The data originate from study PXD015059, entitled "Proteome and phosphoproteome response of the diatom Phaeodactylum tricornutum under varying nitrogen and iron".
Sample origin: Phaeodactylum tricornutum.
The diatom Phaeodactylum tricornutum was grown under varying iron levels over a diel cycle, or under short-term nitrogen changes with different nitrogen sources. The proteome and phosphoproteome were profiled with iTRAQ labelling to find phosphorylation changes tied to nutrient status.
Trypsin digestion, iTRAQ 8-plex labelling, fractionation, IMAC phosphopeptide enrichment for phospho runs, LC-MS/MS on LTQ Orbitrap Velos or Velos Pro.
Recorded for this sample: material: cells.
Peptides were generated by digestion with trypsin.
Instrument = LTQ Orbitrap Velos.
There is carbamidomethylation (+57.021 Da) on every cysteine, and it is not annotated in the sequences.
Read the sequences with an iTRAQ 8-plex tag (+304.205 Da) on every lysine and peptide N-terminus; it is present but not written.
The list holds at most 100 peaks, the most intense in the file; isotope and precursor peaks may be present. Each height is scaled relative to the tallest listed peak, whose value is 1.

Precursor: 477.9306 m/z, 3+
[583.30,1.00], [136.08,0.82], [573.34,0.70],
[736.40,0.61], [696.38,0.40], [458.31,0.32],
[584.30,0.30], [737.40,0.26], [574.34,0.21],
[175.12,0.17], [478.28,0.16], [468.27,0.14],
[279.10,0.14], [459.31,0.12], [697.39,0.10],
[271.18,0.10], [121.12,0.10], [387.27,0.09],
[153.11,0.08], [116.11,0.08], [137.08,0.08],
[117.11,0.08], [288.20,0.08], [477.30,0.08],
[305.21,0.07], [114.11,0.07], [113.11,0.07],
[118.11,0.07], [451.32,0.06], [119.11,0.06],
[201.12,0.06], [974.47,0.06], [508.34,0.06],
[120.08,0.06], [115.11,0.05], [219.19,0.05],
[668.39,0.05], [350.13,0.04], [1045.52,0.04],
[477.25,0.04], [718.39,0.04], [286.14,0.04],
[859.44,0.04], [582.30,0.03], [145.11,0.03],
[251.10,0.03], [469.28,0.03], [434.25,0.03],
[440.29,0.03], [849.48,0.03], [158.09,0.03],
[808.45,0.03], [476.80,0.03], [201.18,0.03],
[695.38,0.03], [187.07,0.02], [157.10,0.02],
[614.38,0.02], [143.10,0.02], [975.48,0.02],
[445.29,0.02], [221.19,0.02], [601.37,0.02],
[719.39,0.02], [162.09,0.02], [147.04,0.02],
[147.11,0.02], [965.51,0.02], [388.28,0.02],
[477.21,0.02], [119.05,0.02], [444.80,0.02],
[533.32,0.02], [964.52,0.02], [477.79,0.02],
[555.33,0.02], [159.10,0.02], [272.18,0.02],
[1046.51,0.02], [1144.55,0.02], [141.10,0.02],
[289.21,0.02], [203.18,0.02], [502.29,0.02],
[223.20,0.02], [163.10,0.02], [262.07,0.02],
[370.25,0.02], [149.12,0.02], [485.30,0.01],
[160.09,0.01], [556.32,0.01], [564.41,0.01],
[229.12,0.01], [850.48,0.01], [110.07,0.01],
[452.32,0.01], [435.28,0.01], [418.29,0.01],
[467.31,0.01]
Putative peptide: YDIYDAVLR
How sure: confident
Mods: only the fixed ones
Error: -0.9 ppm
Share of listed intensity explained: 83%
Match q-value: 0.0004
Organism: Phaeodactylum tricornutum
Order taken from the database: none
Ion assignments: 175.12 y1 +R; 288.20 y2 +L; 387.27 y3 +V; 458.31 y4 +A; 573.34 y5 +D; 736.40 y6 +Y; 849.48 y7 +I; 964.52 y8 +D; 468.27 b1 +Y; 583.30 b2 +D; 696.38 b3 +I; 859.44 b4 +Y; 974.47 b5 +D; 1045.52 b6 +A; 158.09 y1-NH3; 271.18 y2-NH3; 370.25 y3-NH3; 555.33 y5-H2O; 556.32 y5-NH3; 718.39 y6-H2O; 440.29 a1; 668.39 a3; 187.07 internal DA; 201.12 internal DI-CO; 229.12 internal DI; 251.10 internal YD-CO; 279.10 internal YD; 286.14 internal DAV; 350.13 internal YDA; 136.08 immonium Y; 113.11 tag reporter; 114.11 tag reporter; 115.11 tag reporter; 116.11 tag reporter; 117.11 tag reporter; 118.11 tag reporter; 119.11 tag reporter; 121.12 tag reporter; 137.08 immonium Y iso1; 272.18 y2-NH3 iso1; 289.21 y2 iso1; 388.28 y3 iso1; 459.31 y4 iso1; 469.28 b1 iso1; 574.34 y5 iso1; 584.30 b2 iso1; 697.39 b3 iso1; 719.39 y6-H2O iso1; 737.40 y6 iso1; 850.48 y7 iso1; 975.48 b5 iso1